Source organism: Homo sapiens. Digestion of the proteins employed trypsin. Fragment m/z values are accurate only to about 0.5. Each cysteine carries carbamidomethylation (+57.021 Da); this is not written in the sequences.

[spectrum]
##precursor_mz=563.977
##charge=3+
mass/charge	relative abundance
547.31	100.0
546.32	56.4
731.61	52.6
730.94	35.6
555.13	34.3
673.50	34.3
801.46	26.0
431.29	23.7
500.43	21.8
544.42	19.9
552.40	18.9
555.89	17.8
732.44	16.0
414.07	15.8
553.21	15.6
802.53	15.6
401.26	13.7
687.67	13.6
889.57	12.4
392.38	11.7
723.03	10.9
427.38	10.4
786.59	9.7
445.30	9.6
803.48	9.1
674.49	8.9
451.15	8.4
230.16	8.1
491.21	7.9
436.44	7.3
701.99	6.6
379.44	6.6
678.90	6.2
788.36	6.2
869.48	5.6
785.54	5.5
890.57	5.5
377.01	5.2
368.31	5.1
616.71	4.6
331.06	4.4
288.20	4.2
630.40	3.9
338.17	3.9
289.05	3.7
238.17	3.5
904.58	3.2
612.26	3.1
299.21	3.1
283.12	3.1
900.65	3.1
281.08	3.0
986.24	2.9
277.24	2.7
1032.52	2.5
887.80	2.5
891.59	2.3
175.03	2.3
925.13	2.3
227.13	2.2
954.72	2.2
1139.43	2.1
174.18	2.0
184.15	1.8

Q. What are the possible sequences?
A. TQSKPFSIQELE(+14.02)LR
Probability correct: 90%

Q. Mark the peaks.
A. y1 at 175.03 | b2 at 230.16 | y2 at 288.20 | b3-H2O at 299.21 | y6^2 at 401.26 | b4-H2O at 427.38 | y3 at 431.29 | b8-H2O^2 at 436.44 | b4 at 445.30 | b9-H2O^2 at 500.43 | y4 at 544.42 | b11^2 at 630.40 | y5 at 673.50 | y5 M+1 at 674.49 | y11^2 at 687.67 | b12^2 at 701.99 | y12^2 at 730.94 | y6 at 801.46 | y6 M+1 at 802.53 | b8 at 889.57 | b8 M+1 at 890.57

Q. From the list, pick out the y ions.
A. y1, y2, y3, y4, y5, y6, y11 and y12.

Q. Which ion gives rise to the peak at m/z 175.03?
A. The peak at m/z 175.03 is y1: the last residue (R), charge 1+.